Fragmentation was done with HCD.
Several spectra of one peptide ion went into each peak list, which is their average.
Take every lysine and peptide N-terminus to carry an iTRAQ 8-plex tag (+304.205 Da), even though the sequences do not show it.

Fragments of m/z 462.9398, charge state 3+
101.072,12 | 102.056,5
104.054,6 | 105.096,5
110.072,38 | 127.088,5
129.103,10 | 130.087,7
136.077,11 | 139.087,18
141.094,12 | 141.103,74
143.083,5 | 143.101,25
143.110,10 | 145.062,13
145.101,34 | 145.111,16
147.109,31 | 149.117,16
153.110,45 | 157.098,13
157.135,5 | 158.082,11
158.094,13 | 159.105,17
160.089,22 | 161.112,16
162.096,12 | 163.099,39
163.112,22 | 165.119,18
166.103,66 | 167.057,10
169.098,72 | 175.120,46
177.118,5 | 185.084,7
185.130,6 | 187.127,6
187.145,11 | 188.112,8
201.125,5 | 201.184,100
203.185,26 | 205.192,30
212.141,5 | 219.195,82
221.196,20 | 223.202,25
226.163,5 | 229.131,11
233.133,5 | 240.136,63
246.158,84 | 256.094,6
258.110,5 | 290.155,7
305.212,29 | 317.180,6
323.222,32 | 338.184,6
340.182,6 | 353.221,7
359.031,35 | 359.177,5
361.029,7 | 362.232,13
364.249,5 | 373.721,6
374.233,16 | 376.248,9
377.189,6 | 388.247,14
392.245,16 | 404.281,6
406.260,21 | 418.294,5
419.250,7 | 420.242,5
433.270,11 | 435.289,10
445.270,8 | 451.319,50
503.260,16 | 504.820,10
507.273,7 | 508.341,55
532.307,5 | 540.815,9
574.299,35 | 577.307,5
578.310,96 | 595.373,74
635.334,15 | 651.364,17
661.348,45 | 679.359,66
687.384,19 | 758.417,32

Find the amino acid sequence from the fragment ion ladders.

Charge 3+ and m/z 462.9398 put the neutral mass of the precursor at 1385.798 Da.

The y series is read from the C-terminus and starts from water plus a proton (19.018):
y1 451.319: +432.301 = K(+304.21)
y2 508.341: +57.022 = G
y3 595.373: +87.032 = S
Subtract the last y ion from the whole peptide (MH+): 791.43 = a gap that this step does not resolve

Stepping through the b ions from the N-terminus, beginning from a proton (1.007):
b1 406.260: +405.253 = T with the terminal +304.21
b3 578.310: +172.050 = a gap consistent with D + G
b4 679.359: +101.049 = T

Given the precursor mass, the b ion at 679.359 and the y ion at 595.373 break bonds that are 113.08 apart: L/I

Partial sequence: T(172.050 Da)TLSGK. L = Leu or Ile.

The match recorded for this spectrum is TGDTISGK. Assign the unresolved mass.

Gap 172.050 -> GD (172.048)
Whole peptide: calculated 1385.798 Da, measured 1385.798.

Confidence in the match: 0.99
Marked peaks:
ion	m/z
y(1) 2+	226.163
y(2)-NH3 2+	246.158
tag ion	305.212
b(1)	406.260
a(2)	435.289
b(2)-H2O	445.270
y(1)	451.319
y(2)	508.341
b(3)	578.310
y(3)	595.373
a(4)	651.364
b(4)-H2O	661.348
b(4)	679.359